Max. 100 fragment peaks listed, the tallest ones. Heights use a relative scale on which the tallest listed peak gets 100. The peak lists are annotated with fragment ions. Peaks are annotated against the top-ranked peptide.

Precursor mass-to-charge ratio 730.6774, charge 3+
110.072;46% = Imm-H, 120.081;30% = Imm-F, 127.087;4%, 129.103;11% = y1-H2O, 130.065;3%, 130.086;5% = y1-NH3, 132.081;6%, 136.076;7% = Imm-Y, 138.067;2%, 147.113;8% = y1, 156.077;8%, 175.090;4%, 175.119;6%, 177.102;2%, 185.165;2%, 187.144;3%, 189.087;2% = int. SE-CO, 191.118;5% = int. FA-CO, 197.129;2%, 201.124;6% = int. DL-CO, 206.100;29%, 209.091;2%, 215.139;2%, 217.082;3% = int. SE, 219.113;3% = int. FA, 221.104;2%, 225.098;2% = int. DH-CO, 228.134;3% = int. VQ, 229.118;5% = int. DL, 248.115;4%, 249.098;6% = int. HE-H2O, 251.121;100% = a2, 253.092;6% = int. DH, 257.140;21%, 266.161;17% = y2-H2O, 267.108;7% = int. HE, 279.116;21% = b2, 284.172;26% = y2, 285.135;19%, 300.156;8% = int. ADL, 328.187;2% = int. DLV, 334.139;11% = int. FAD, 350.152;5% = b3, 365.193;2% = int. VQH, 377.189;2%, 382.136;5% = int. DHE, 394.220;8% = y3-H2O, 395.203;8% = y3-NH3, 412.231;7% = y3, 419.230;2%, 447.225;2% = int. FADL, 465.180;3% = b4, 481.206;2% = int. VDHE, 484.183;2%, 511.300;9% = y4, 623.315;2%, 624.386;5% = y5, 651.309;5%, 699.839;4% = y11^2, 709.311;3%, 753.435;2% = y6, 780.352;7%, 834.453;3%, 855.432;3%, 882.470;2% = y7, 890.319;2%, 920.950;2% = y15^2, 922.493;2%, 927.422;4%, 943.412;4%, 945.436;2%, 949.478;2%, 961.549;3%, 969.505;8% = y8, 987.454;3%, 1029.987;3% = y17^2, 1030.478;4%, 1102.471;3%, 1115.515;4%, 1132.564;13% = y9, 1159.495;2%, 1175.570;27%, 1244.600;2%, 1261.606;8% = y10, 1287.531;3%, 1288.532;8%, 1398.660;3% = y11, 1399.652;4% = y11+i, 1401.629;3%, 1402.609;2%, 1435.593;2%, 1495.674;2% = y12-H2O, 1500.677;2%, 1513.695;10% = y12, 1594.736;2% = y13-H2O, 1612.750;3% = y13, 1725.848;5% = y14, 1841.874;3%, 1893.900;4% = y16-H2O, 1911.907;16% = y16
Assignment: MFADLVDHEYSEEIVQHK - 0.99
Molecular formula: C97H144N24O32S; Theoretical neutral mass: 2189.0099 Da; Explained intensity: 67%; Cleavages seen: 17 of 17; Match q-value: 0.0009; Measured neutral mass: 2189.010 Da; Order not shown by the fragments: none

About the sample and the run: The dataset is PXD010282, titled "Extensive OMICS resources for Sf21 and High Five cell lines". Species in the dataset: Spodoptera frugiperda and Trichoplusia ni. Sample conditions: strain: Sf21; material: cells; extract: tryptic peptides, high pH reversed-phase prefractionated; method: MaxQuant Andromeda peak list, HCD FTMS. The peptides come from proteins digested with trypsin. Peaks come from MaxQuant's processed lists, in which most multiply charged fragments are given as 1+.